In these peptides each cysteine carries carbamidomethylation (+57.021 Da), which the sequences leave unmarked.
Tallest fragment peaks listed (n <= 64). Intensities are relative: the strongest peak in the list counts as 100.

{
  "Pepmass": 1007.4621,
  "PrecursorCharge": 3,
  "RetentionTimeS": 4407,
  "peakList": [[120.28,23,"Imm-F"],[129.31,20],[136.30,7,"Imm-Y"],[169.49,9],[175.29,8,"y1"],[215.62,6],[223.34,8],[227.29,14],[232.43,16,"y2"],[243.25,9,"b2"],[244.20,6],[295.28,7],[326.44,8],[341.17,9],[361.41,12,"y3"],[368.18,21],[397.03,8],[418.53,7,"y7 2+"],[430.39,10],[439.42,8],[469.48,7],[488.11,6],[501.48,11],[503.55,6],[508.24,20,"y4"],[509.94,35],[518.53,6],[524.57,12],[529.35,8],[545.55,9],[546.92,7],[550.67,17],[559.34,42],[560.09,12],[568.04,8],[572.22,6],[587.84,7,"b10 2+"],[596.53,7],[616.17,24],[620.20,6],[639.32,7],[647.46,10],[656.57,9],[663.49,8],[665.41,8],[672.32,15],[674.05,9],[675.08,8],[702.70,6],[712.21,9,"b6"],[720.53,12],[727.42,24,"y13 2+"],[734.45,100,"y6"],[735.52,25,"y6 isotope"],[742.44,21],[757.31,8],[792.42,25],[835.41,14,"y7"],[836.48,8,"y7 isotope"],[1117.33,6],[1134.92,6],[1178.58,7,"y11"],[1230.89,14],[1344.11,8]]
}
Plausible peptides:
1. LEKPN[Deamidated]EGYLEFFVDCSANATPEFEGR (moderate)
2. LEKPNEGYLEFFVDCSANATPEFEGR as its M+1 isotope (very weak)
Either deamidation, or the instrument picked a heavier isotope.

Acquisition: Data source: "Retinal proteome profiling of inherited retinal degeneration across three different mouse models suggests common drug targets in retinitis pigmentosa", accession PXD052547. Sample from Mus musculus. The sample: material: retina; genotype: RhoP23H/WT heterozygous; health: retinitis pigmentosa model (autosomal dominant). The protein sample was treated with trypsin for digestion. How were the spectra acquired? On Orbitrap Fusion Lumos, using HCD. Fragment masses are of low resolution, good to about 0.5 m/z.